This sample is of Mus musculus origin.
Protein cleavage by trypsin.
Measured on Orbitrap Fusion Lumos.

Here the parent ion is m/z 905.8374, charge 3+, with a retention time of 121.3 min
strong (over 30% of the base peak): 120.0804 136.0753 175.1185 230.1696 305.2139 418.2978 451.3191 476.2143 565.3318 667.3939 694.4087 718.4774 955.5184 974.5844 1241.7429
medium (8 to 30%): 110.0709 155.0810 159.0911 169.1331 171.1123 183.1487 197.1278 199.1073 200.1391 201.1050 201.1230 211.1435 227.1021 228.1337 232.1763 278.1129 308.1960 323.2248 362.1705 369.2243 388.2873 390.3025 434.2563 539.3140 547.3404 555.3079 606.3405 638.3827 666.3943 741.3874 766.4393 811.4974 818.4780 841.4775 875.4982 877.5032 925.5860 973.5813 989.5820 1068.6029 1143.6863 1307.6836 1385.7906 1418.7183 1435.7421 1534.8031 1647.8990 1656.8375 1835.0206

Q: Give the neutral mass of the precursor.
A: 2714.490 Da, which is the difference m/z − 1.00728 multiplied by 3.

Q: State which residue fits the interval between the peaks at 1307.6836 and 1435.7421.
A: The distance between the peaks is 128.0585, which fits the residue mass of glutamine (Q), 128.0586.

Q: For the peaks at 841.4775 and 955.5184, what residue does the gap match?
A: The gap amounts to 114.0409; the matching residue is asparagine (N) at residue mass 114.0429.

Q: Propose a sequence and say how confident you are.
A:
  (tmtpro)-EIFFNILVQGAEEANK(tmtpro)ER	0.99

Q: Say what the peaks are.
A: 120.08 = imm(F), 955.52 = b5, 305.21 = whole tag, 175.12 = y1, 694.41 = b3, 434.26 = b1, 841.48 = b4, 547.34 = b2, 1307.68 = y9, 1435.74 = y10, 1534.80 = y11, 1418.72 = y10-NH3, 1647.90 = y12, 1068.60 = b6

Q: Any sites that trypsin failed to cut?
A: Missed cleavages: 1; C-terminal to K16.

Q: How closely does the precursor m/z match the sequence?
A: The calculated m/z comes out at 905.8369, for an error of +0.6 ppm.

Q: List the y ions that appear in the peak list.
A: y1, y9, y10, y11 and y12.

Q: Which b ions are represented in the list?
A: b1, b2, b3, b4, b5 and b6.